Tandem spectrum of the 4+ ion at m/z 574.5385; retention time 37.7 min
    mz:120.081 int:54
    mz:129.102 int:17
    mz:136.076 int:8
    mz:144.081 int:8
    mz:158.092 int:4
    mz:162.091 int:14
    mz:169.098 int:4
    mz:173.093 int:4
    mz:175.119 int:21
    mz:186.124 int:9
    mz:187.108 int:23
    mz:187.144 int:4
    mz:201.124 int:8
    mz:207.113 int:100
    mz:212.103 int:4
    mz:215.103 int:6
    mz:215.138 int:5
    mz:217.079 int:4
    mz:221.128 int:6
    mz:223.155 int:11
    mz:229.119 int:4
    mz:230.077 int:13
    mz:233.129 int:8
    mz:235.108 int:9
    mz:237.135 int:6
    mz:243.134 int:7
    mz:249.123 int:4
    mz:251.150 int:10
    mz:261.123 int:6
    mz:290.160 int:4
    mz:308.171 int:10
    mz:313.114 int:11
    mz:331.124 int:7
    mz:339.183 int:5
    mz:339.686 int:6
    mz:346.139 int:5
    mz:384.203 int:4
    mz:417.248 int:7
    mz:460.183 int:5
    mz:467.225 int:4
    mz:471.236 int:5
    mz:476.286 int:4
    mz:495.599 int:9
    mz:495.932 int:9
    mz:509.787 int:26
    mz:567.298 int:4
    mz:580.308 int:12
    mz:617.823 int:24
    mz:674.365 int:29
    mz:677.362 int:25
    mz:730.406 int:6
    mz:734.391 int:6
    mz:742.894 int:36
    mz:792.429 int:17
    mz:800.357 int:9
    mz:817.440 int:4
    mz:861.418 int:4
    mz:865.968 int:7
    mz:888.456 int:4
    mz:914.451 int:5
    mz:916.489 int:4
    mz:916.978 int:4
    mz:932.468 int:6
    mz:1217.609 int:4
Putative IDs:
1) SFNDTFVHITDLSGRETISR - 99%
Calculated mass: 2294.1291 Da
Precursor neutral mass: 2294.125 Da
Termini: one end was not made by the enzyme
Stretches of unproven order: S1-F2, N3-D4, L12-E16, T17-S19
Fragment ions:
a2+	207.113
Imm-F	120.081
y13++	742.894
y12++	674.365
y9++	509.787
y11++	617.823
y1+	175.119
y14++	792.429
int(ND)	230.077
int(NDT-H2O)	313.114
int(HI-CO)	223.155
int(HI)	251.150
y13+++ iso1	495.932
b2+	235.108
y13+++	495.599
int(LS)	201.124
y15++	865.968
int(NDT)	331.124
int(VH)	237.135
int(TF-CO)	221.128
int(IT)	215.138
y8-NH3+	888.456
int(IT-CO)	187.144
int(TF)	249.123
y16++	916.489
int(DL)	229.119
int(HITD)	467.225
y10++	567.298
int(FVH)	384.203
y4+	476.286
y1-NH3+	158.092
y11-NH3+	1217.609

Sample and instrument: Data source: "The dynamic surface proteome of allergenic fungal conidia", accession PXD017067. Sample conditions: organism: Alternaria alternata; material: resting conidia. Protease used: trypsin. Which instrument? Q Exactive.